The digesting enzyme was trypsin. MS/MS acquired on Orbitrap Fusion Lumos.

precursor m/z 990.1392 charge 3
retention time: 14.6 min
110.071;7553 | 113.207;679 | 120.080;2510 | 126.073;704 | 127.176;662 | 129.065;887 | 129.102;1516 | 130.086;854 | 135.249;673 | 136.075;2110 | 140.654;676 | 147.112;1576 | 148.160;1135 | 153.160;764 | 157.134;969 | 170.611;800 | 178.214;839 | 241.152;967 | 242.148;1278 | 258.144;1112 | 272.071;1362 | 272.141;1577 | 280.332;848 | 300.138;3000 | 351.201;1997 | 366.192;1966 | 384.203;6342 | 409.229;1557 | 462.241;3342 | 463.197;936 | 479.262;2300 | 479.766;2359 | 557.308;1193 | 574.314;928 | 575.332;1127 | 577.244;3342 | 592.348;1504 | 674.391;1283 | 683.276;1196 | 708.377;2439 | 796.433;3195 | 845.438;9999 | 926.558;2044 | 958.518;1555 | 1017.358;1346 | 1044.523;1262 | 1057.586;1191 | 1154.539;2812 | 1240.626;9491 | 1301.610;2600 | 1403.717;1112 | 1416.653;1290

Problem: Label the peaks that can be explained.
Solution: 110.071 imm H, 120.080 imm F, 129.102 y1-H2O, 130.086 y1-NH3, 136.075 imm Y, 147.112 y1, 242.148 internal LQ, 351.201 y3, 366.192 b3-H2O, 384.203 b3, 462.241 y4-NH3, 479.262 y4, 479.766 b8²⁺, 592.348 y5, 674.391 internal PNIHIV, 708.377 b6, 796.433 y7, 845.438 b7, 958.518 b8, 1057.586 b9, 1154.539 y10, 1301.610 y11, 1403.717 b12-H2O, 1416.653 y12

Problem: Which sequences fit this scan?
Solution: VFHPNIHIVSNYMDFNEDGFLQGFK (very high)

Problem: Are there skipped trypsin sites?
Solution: No missed sites.

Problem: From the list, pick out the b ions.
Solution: b3, b6, b7, b8 and b9.

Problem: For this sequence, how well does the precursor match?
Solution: With a calculated m/z of 990.1411, the error comes to -1.9 ppm.

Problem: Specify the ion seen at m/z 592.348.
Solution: m/z 592.348 = y5; the last 5 residues (LQGFK), charge 1+.